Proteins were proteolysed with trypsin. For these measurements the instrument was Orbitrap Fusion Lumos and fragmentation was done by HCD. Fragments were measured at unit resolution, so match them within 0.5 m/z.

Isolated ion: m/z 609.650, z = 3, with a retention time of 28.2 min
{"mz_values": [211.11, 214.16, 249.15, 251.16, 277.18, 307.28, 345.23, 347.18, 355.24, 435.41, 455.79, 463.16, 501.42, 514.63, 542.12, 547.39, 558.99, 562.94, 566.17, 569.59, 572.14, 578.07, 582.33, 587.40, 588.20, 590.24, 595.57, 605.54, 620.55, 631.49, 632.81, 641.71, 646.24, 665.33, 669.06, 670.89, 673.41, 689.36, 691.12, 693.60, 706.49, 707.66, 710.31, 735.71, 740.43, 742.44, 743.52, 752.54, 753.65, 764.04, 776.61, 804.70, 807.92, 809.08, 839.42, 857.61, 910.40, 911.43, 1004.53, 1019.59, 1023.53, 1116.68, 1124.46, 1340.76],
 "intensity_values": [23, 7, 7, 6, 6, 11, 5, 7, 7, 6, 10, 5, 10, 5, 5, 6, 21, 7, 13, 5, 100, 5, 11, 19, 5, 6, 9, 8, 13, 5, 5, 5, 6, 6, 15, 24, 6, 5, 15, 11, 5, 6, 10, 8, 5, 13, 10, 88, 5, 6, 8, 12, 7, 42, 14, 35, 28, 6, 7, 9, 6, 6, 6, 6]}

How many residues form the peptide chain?
Number of residues: 15.

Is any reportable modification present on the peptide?
Yes (carbamidomethylation on C14).

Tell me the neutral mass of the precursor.
1825.928 Da, the result of (m/z minus 1.00728) times 3.

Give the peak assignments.
y14^3 = 572.14 | y12^2 = 752.54 | y13^2 = 809.08 | y14^2 = 857.61 | y7 = 910.40 | y11^2 = 670.89 | b2 = 211.11 | y6 = 839.42 | y10^2 = 620.55 | y14-H2O^3 = 566.17 | y4 = 582.33 | y2 = 307.28 | y7^2 = 455.79 | y5 = 710.31 | y9^2 = 562.94 | y3 = 435.41 | y11 = 1340.76 | y8 = 1023.53 | y9 = 1124.46 | y7 isotope = 911.43

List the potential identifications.
IPIYTDTIAEQFKC[Carbamidomethyl]K
Match confidence: 0.99
Other possibilities: n/a

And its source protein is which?
Non-muscle myosin heavy chain II (nmy-2, Q22869), residues 132 to 146.